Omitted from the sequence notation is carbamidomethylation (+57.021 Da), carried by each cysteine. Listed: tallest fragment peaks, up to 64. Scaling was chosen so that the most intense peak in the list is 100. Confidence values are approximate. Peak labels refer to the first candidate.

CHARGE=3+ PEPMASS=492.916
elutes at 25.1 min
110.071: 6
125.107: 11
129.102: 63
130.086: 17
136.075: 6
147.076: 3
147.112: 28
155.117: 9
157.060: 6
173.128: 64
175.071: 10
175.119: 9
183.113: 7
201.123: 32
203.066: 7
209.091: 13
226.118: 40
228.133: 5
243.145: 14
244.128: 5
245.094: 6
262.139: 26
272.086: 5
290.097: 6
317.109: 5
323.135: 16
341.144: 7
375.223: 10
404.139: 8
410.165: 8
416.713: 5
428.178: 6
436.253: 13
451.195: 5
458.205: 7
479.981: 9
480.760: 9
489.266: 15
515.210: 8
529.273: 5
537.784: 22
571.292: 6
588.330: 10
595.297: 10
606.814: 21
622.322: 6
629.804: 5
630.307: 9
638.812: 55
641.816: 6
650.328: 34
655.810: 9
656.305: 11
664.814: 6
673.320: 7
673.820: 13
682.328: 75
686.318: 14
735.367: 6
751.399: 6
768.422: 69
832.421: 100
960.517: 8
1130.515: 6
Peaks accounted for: y7 (832.421) | y12++ (682.328) | y7-CH4SO (768.422) | a2 (173.128) | y1-H2O (129.102) | y11++ (638.812) | y12-CH4SO++ (650.328) | b2 (201.123) | y1 (147.112) | y2 (262.139) | y9++ (537.784) | y11-CH4SO++ (606.814) | y1-NH3 (130.086) | y4 (489.266) | internal NK (243.145) | internal PM[Oxidation]VNLD (686.318) | y12-NH3++ (673.820) | y3 (375.223) | y10++ (595.297) | y5 (588.330) | internal SS (175.071) | y8++ (480.760) | y8 (960.517) | internal SSDN (404.139) | b2-H2O (183.113) | internal SD (203.066) | internal PM[Oxidation]VN (458.205) | y12-H2O++ (673.320) | internal PM[Oxidation]VNL (571.292) | internal PM[Oxidation] (245.094) | internal SS-H2O (157.060) | y6 (735.367) | internal SSD (290.097) | y9-NH3++ (529.273) | y11-H2O++ (629.804) | y7++ (416.713) | internal SDN (317.109) | internal NL (228.133) | internal SSD-H2O (272.086) | y2-H2O (244.128) | internal SS-CO (147.076)
First choice: LSSDNKPM[Oxidation]VNLDK
Probability correct: 0.99
Modified residues: oxidation on M8
Calculated monoisotopic mass: 1475.7290 Da
Explained intensity: 78%
Cleavages seen: 12 of 12
From protein: SAP domain-containing ribonucleoprotein (SARNP, P82979)
Location: 137-149
Residues whose order the peaks leave open: none

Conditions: The sample comes from Homo sapiens. Fragmented by HCD.